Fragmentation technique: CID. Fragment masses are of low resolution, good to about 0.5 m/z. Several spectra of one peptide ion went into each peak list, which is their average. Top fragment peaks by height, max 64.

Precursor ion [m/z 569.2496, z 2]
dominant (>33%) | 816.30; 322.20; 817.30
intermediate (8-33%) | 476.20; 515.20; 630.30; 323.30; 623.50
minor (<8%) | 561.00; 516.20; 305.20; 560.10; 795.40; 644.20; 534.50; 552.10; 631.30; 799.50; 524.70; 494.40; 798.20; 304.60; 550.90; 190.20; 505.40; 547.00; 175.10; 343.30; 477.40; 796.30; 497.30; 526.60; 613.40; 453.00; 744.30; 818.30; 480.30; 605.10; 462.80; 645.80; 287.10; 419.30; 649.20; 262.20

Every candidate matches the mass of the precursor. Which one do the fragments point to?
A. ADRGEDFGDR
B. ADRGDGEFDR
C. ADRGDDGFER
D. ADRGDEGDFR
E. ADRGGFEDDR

Which one? D, ADRGDEGDFR. b and y ion matches: 8 for A, 7 for B, 8 for C, 10 for D and 5 for E.

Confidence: 99%
Fragment ions: 816.30 = b8, 322.20 = y2, 817.30 = b8 isotope, 476.20 = y4-H2O or y8 2+, 515.20 = b5, 623.50 = y5, 516.20 = b5 isotope, 305.20 = y2-NH3, 795.40 = y7, 644.20 = b6, 524.70 = y9-H2O 2+, 494.40 = y4, 798.20 = b8-H2O, 796.30 = y7 isotope